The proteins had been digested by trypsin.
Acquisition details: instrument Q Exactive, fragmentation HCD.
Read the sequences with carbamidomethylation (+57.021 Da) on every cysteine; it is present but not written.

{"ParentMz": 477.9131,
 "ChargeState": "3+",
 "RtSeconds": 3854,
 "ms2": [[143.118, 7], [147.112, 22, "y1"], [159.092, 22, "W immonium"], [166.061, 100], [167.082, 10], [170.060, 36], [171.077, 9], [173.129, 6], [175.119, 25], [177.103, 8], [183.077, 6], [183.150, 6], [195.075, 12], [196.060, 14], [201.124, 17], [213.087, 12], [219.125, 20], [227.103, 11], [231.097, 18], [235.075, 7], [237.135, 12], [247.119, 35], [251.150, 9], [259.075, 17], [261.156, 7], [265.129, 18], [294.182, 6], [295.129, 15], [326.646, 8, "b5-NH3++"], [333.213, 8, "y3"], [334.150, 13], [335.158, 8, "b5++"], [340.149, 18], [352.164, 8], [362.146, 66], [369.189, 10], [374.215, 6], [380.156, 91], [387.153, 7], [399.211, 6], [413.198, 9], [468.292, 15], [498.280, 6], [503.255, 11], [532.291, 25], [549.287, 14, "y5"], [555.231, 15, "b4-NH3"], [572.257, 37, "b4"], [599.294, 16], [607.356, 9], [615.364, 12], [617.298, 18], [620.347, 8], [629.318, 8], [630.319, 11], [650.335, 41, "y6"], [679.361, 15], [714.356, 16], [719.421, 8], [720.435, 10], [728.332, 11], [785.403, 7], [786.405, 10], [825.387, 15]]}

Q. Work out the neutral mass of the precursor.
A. The m/z less the proton mass (1.00728), all multiplied by 3, is 1430.717 Da.

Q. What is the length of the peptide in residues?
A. It contains 12 residues.

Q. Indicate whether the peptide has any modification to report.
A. No.

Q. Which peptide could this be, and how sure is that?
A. WDRNPLTSESVK (99%)
Another precursor seems to contribute: KIHIDLPNEQAR (3+, m/z 478.60): y1 175.119, y3 374.215, y4 503.255, b5 607.356, y5 617.298, y6 714.356, b6 720.435